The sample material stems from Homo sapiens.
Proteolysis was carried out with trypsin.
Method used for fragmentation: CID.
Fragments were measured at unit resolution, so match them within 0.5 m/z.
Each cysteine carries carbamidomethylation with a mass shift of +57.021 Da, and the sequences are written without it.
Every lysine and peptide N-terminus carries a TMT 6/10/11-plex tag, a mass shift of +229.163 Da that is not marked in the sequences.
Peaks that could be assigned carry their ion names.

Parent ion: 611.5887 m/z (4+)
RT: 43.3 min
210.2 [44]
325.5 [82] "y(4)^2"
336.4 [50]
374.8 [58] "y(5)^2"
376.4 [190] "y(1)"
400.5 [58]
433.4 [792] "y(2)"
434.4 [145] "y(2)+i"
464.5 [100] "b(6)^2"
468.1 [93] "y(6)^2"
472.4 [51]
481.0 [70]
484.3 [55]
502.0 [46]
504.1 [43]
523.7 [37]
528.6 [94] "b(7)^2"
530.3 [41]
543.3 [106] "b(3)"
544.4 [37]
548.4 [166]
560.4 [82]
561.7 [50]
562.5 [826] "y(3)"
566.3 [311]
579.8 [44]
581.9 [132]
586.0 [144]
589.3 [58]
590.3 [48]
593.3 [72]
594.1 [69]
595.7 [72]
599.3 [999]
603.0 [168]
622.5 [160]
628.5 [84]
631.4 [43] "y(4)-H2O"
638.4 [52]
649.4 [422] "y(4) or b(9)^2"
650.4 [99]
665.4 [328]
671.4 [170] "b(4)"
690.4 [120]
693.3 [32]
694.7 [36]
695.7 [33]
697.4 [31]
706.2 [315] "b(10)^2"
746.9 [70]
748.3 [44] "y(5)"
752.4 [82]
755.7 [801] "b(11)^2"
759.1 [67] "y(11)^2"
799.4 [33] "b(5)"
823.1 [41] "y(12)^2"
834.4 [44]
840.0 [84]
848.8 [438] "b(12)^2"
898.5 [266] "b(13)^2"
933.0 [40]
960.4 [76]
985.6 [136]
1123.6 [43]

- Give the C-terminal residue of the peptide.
  Residue: lysine (K).

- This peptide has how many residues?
  Its length is 17 residues.

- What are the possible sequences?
  EAIQQQQNQLVWVSEGK
How sure: 99%

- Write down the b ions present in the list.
  b3, b4, b5, b6, b7, b10, b11, b12 and b13.

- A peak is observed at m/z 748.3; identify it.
  m/z 748.3, ion y(5), the last 5 residues (VSEGK), charge 1+.